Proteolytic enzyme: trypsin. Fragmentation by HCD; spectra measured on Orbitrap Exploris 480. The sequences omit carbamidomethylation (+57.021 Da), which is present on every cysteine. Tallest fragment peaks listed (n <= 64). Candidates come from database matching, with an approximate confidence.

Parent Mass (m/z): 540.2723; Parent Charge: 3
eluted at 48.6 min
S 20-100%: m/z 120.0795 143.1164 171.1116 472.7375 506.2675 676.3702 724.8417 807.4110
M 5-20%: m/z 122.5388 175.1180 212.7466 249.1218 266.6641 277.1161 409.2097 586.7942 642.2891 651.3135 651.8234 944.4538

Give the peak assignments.
mz,ion
175.1180,y1
506.2675,y4
676.3702,y6
807.4110,y7
472.7375,y8(2+)
586.7942,y10(2+)
651.3135,y11(2+)
724.8417,y12(2+)
171.1116,b2
143.1164,a2
249.1218,internal FE-28
277.1161,internal FE
120.0795,immonium F

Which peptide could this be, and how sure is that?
{"AVFELDHMGLPFSR": 0.99}

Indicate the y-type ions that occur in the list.
y1, y4, y6, y7, y8, y10, y11 and y12.

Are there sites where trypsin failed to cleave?
Zero missed sites.